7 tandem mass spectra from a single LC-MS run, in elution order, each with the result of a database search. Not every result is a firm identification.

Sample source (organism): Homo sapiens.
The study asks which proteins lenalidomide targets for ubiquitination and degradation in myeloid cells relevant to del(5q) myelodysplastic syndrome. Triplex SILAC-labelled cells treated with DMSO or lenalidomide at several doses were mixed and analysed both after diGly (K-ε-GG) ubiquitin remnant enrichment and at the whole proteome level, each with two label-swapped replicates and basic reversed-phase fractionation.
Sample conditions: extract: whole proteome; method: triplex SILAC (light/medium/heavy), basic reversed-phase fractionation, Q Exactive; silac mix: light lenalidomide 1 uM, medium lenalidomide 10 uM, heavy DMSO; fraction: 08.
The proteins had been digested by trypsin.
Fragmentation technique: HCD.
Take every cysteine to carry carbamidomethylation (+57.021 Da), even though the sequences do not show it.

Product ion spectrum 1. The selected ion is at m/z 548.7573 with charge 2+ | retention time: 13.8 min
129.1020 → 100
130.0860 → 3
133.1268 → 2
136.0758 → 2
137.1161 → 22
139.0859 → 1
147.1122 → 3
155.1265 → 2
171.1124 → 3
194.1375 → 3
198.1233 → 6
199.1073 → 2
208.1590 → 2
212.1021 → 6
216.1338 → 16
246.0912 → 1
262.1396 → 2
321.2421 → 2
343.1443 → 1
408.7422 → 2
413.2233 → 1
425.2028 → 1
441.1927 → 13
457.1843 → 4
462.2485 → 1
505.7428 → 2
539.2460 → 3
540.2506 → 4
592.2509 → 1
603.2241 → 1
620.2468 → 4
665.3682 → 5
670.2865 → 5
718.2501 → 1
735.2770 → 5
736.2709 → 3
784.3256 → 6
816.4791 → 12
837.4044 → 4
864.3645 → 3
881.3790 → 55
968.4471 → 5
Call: SKPNMNYDK, probability 0.99
Modifications: none | Chemical formula: C46H73N13O16S | Theoretical neutral mass: 1095.5019 Da | Backbone bonds with an ion: 7 of 8 | Residues the ladder does not order: S1-K2
Fragment ions:
129.1020,y1-H2O
130.0860,y1-NH3
136.0758,Y immonium
147.1122,y1
198.1233,b2-H2O
199.1073,b2-NH3
216.1338,b2
262.1396,y2
343.1443,PNM internal
425.2028,y3
441.1927,y7++
457.1843,PNMN internal
539.2460,y4
540.2506,parent-NH3++
620.2468,PNMNY internal
670.2865,y5
735.2770,PNMNYD internal
784.3256,y6
864.3645,y7-NH3
881.3790,y7

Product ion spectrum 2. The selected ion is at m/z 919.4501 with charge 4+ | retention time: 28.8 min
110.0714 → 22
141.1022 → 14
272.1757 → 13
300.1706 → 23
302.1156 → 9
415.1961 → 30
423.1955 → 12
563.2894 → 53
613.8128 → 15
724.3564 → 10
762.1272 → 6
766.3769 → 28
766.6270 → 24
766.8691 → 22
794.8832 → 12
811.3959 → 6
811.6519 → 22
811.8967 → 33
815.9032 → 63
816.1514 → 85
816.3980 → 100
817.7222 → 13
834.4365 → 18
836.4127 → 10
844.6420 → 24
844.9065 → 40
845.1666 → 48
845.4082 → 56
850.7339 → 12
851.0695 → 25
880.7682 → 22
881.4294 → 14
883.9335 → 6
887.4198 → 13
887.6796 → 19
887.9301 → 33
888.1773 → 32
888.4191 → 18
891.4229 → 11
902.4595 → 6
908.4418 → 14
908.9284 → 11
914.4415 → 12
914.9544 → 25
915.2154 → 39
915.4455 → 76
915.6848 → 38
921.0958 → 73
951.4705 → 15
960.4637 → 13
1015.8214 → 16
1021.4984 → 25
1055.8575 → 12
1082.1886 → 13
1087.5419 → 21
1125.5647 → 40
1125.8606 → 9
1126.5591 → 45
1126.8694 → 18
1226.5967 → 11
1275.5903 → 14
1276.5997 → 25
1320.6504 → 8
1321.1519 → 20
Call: IWDPTPSHTPAGAATPGRGDTPGHATPGHGGATSSARK, probability 0.60
Fragment ions:
110.0714,H immonium
272.1757,a2
300.1706,b2
415.1961,b3
423.1955,TPSH internal
563.2894,y12++
613.8128,y13++
815.9032,y35++++
816.1514,y35++++ isotope
816.3980,y35++++ 2nd isotope
834.4365,y9
836.4127,y18-H2O++
845.4082,y18++
850.7339,b26+++
851.0695,b26+++ isotope
880.7682,y29+++
914.4415,y30+++
914.9544,parent-H2O++++
1021.4984,y33+++
1087.5419,y35+++
1125.5647,y12
1125.8606,y36+++
1126.5591,y12 isotope
1275.5903,b26++
1320.6504,y29++
1321.1519,y29++ isotope

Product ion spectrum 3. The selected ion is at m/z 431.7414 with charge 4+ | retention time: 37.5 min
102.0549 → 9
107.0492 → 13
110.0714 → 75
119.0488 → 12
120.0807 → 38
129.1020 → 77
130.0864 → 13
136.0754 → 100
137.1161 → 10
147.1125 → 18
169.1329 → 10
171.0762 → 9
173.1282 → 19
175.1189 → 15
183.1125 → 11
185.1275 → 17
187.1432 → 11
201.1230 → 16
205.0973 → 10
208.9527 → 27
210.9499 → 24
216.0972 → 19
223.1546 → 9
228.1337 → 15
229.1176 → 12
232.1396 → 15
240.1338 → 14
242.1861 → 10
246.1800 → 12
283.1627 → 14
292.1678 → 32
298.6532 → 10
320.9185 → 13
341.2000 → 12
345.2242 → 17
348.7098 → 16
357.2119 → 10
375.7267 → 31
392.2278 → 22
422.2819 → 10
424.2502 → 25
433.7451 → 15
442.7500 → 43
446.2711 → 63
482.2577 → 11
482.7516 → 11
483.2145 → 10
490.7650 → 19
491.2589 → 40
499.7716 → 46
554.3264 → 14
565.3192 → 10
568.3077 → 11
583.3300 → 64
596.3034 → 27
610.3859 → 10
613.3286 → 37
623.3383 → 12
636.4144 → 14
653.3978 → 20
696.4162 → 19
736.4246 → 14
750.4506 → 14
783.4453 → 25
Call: LKEAGNINTSLHTLGR, probability 0.99
Modifications: none | Chemical formula: C73H126N24O24 | Theoretical neutral mass: 1722.9377 Da | Backbone bonds with an ion: 11 of 15 | Protein: Kinesin-like protein KIF20A (KIF20A, O95235) | Location: 424-439 | Species: Homo sapiens | Residues the ladder does not order: L1-K2, E3-N6
Fragment ions:
102.0549,E immonium
110.0714,H immonium
173.1282,SL-CO internal
175.1189,y1
183.1125,SL-H2O internal
201.1230,SL internal
216.0972,NT internal
228.1337,NI internal
232.1396,y2
242.1861,b2
283.1627,y5-H2O++
292.1678,y5++
298.6532,b6-NH3++
345.2242,y3
348.7098,y6++
392.2278,y7++
424.2502,b4-H2O
433.7451,y8-H2O++
442.7500,y8++
446.2711,y4
482.2577,b5-NH3
490.7650,y9-H2O++
491.2589,y9-NH3++
499.7716,y9++
565.3192,y5-H2O
583.3300,y5
596.3034,b6-NH3
613.3286,b6
696.4162,y6
783.4453,y7

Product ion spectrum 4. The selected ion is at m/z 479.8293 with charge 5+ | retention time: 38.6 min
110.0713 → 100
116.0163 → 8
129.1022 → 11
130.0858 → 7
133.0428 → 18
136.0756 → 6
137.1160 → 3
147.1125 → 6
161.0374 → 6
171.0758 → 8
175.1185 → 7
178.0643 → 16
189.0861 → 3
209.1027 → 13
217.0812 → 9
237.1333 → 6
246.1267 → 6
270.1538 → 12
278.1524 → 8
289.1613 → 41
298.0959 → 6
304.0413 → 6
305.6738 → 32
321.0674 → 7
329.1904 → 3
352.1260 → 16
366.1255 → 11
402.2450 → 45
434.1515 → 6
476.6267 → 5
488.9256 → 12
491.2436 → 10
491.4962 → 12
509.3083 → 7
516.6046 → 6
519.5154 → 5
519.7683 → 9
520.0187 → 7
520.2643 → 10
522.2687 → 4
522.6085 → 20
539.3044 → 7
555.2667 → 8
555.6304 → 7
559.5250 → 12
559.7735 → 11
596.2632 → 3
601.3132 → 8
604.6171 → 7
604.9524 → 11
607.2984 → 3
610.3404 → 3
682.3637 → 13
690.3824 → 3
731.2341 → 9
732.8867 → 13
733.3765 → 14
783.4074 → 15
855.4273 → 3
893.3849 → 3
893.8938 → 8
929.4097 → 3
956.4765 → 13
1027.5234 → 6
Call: CCLCHVTTANRPSLDAHLGGR, probability 0.99
Modifications: only the fixed ones | Chemical formula: C96H159N35O31S3 | Theoretical neutral mass: 2394.1103 Da | Backbone bonds with an ion: 12 of 20 | Protein: Speckle targeted PIP5K1A-regulated poly(A) polymerase (TUT1, Q9H6E5) | Location: 18-38 | Species: Homo sapiens | Residues the ladder does not order: A9-D15
Fragment ions:
110.0713,H immonium
133.0428,a1
175.1185,y1
209.1027,AH internal
237.1333,HV internal
270.1538,y5++
289.1613,y3
298.0959,CH internal
305.6738,y6++
321.0674,b2
366.1255,b5++
402.2450,y4
434.1515,b3
488.9256,y14+++
522.6085,y15+++
539.3044,y5
555.6304,y16+++
601.3132,y17+++
610.3404,y6
682.3637,y13++
731.2341,b5
732.8867,y14++
783.4074,y15++
893.3849,b15++

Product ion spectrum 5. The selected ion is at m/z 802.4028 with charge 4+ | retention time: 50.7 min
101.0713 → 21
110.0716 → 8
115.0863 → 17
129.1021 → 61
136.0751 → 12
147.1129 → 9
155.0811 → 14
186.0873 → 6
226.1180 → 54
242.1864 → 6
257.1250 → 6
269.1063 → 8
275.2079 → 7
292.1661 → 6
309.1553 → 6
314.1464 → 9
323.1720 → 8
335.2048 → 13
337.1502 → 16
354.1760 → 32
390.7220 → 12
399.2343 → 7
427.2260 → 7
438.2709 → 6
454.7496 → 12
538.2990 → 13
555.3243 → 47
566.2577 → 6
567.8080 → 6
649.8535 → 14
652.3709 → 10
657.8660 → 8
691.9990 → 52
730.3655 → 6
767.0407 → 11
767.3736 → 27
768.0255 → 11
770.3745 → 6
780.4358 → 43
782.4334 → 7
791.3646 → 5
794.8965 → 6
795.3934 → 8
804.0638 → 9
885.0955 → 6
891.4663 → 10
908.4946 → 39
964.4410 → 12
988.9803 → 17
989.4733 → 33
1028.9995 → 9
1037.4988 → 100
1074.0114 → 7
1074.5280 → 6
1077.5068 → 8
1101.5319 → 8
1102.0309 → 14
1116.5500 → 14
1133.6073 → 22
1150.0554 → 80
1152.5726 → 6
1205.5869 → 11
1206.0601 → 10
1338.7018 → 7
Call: KIGQQPQQPGAPPQQDYTKAWEEYYKK, probability 0.99
Modifications: none | Chemical formula: C146H216N38O44 | Theoretical neutral mass: 3205.5833 Da | Backbone bonds with an ion: 11 of 26 | Protein: Far upstream element-binding protein 2 (KHSRP, Q92945) | Location: 628-654 | Species: Homo sapiens | Residues the ladder does not order: G3-Q5, P6-Q7, G10-A11, P13-Y24
Fragment ions:
101.0713,Q immonium
129.1021,y1-H2O
136.0751,Y immonium
147.1129,y1
155.0811,PG internal
186.0873,GQ internal
226.1180,QP internal
242.1864,b2
257.1250,QQ internal
275.2079,y2
292.1661,YK internal
314.1464,GQQ internal
323.1720,PPQ internal
354.1760,QQP internal
390.7220,b7++
438.2709,y3
454.7496,b8++
538.2990,b5-NH3
555.3243,b5
566.2577,PPQQD internal
691.9990,y16+++
767.0407,y19+++
767.3736,y19+++ isotope
770.3745,y26++++
780.4358,b7
891.4663,b8-NH3
908.4946,b8
988.9803,y15++
989.4733,y15++ isotope
1037.4988,y16++
1101.5319,y18++
1102.0309,y18++ isotope
1133.6073,b11
1150.0554,y19++

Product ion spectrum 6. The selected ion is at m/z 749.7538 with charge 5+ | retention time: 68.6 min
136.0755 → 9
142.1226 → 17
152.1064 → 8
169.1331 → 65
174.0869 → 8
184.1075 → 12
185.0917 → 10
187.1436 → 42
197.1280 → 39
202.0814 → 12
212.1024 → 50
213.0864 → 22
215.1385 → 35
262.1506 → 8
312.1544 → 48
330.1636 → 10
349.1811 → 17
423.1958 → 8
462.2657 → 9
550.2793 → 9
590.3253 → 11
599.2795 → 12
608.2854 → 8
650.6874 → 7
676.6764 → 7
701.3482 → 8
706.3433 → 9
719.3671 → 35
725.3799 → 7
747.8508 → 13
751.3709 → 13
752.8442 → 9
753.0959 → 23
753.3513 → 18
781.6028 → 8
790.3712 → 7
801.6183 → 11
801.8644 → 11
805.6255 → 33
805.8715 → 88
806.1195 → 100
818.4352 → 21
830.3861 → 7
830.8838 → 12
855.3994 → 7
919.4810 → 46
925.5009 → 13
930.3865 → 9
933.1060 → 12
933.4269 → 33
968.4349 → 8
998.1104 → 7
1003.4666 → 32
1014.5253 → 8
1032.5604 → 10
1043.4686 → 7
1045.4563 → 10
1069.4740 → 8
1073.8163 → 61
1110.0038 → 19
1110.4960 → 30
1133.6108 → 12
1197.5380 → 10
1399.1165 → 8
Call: LTDPVPNPNPHESKPWYYDSLSRGEAEDMLMR, probability 0.90
Modifications: none | Chemical formula: C164H246N44O53S2 | Theoretical neutral mass: 3743.7348 Da | Backbone bonds with an ion: 9 of 31 | Protein: 1-phosphatidylinositol 4,5-bisphosphate phosphodiesterase gamma-2 (PLCG2, P16885) | Location: 631-662 | Species: Homo sapiens | Residues the ladder does not order: L1-T2, P4-V5, P6-N7, P8-N9, P10-K14, P15-W16, Y17-D19, S20-D28, M29-R32
Fragment ions:
136.0755,Y immonium
187.1436,a2
197.1280,b2-H2O
215.1385,b2
312.1544,b3-H2O
330.1636,b3
423.1958,PNPN internal
550.2793,y4
719.3671,b7-H2O
747.8508,y13++
933.1060,y23+++
968.4349,y16++
1003.4666,y25+++
1073.8163,y27+++
1110.0038,y18++
1110.4960,y18++ isotope
1399.1165,y23++

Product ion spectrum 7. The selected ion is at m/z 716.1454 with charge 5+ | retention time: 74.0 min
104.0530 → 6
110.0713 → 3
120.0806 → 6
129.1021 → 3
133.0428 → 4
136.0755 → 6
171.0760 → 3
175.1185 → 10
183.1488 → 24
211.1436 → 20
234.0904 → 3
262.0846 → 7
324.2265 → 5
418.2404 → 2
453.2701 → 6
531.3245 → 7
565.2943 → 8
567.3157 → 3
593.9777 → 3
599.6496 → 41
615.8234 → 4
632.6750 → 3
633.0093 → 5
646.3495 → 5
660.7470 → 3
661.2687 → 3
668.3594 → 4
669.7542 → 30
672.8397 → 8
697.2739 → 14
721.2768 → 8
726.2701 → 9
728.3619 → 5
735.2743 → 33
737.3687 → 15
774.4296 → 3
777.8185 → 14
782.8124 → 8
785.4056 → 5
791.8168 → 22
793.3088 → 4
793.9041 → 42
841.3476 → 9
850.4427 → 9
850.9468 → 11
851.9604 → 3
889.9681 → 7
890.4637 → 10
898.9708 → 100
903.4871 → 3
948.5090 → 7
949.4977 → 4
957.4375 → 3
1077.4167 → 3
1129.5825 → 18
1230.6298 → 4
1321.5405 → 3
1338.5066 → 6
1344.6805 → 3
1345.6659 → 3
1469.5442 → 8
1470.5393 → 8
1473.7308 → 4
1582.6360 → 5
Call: CTSGGYYRYDDMLVVPIIENTPEEKDLKDR, probability 0.99
Modifications: only the fixed ones | Chemical formula: C155H242N40O53S2 | Theoretical neutral mass: 3575.6912 Da | Backbone bonds with an ion: 18 of 29 | Protein: Methylthioribulose-1-phosphate dehydratase (APIP, Q96GX9) | Location: 147-176 | Species: Homo sapiens | Residues the ladder does not order: C1-T2, S3-D10, P22-E23, E24-K25, K28-D29
Fragment ions:
104.0530,M immonium
133.0428,a1
136.0755,Y immonium
175.1185,y1
183.1488,PI-CO internal
211.1436,PI internal
234.0904,a2
262.0846,b2
324.2265,PII internal
418.2404,y3
453.2701,PIIE internal
531.3245,y4
565.2943,y9++
567.3157,PIIEN internal
599.6496,y15+++
615.8234,y10++
632.6750,y16+++
633.0093,y16+++ isotope
646.3495,y5
660.7470,b11-H2O++
668.3594,PIIENT internal
669.7542,b11++
672.8397,y11++
726.2701,b12-H2O++
728.3619,y12-H2O++
735.2743,b12++
737.3687,y12++
782.8124,b13-H2O++
785.4056,y20+++
791.8168,b13++
793.9041,y13++
841.3476,b14++
850.4427,y14++
850.9468,y14++ isotope
889.9681,y15-H2O++
890.4637,y15-NH3++
898.9708,y15++
903.4871,y7
948.5090,y16++
1129.5825,y9
1230.6298,y10
1338.5066,b11
1344.6805,y11
1469.5442,b12
1470.5393,b12 isotope
1582.6360,b13